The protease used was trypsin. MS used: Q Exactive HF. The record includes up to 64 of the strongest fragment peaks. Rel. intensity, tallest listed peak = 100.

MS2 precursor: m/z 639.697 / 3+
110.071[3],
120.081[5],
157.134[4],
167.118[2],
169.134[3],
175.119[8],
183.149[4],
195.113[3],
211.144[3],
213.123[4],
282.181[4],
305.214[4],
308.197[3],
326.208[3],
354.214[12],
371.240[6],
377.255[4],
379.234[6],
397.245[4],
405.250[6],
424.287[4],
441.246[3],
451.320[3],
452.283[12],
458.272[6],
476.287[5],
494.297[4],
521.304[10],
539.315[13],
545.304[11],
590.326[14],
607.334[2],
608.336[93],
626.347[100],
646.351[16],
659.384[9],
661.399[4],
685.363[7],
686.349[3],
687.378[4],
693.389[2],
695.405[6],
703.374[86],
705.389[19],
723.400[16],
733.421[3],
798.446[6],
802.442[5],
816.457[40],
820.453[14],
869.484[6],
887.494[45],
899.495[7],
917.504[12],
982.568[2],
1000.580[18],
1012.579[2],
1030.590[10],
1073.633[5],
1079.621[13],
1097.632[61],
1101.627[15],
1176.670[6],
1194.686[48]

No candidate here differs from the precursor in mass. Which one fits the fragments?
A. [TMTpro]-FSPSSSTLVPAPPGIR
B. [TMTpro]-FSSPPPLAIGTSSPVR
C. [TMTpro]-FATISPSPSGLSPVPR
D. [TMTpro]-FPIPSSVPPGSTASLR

Chosen: B ([TMTpro]-FSSPPPLAIGTSSPVR).

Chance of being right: 99%
Assignments:
imm. F	120.08
internal-PP-CO	167.12
y(1)	175.12
internal-PL-CO	183.15
internal-PP	195.11
internal-PL	211.14
internal-PLA	282.18
whole tag	305.21
internal-PPL	308.20
y(3)-NH3	354.21
y(3)	371.24
internal-PPLA	379.23
internal-PPPL	405.25
a(1)	424.29
y(4)-NH3	441.25
b(1)	452.28
y(4)	458.27
internal-PPPLA	476.29
b(2)-H2O	521.30
b(2)	539.32
y(5)	545.30
b(3)-H2O	608.34
b(3)	626.35
y(6)	646.35
y(7)-H2O	685.36
y(7)-NH3	686.35
a(4)	695.41
y(7)	703.37
b(4)-H2O	705.39
b(4)	723.40
y(8)-H2O	798.45
b(5)-H2O	802.44
y(8)	816.46
b(5)	820.45
y(9)-H2O	869.48
y(9)	887.49
b(6)-H2O	899.50
b(6)	917.50
y(10)-H2O	982.57
y(10)	1000.58
b(7)-H2O	1012.58
b(7)	1030.59
a(8)	1073.63
y(11)-H2O	1079.62
y(11)	1097.63
b(8)	1101.63
y(12)-H2O	1176.67
y(12)	1194.69